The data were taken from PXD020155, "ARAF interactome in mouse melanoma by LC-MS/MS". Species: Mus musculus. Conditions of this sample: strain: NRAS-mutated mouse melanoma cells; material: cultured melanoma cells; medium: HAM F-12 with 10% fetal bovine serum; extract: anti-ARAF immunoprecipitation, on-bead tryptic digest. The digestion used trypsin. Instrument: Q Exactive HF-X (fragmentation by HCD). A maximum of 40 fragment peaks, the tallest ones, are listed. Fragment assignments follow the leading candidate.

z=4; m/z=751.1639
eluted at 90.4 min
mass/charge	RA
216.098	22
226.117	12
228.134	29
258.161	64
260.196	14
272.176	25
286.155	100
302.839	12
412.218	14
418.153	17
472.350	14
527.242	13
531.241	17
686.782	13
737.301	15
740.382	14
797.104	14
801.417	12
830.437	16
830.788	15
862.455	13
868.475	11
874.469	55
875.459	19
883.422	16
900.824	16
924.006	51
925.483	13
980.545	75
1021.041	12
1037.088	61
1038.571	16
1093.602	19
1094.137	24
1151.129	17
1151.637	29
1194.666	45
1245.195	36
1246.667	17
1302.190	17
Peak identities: 260.196 -> y2 +LK, 472.350 -> y4 +VI, 874.469 -> y15^2, 924.006 -> y16^2 +V, 980.545 -> y17^2 +L, 1037.088 -> y18^2 +I, 1194.666 -> y21^2 +SDI, 1245.195 -> y22^2 +T, 1302.190 -> y23^2 +N, 868.475 -> y23^3, 286.155 -> b2 +VW, 258.161 -> a2, 216.098 -> internal-NT, 228.134 -> internal-IN
Putative peptide: VWINTSDIILVGLRDYQDNKADVILK - highly likely
Molecular formula: C136H221N35O41
Calculated mass: 3000.6284 Da
Precursor mass error: -0.6 ppm
Residues the ladder does not order: V1-W2, S6-I8, G12-D22, V23-I24, L25-K26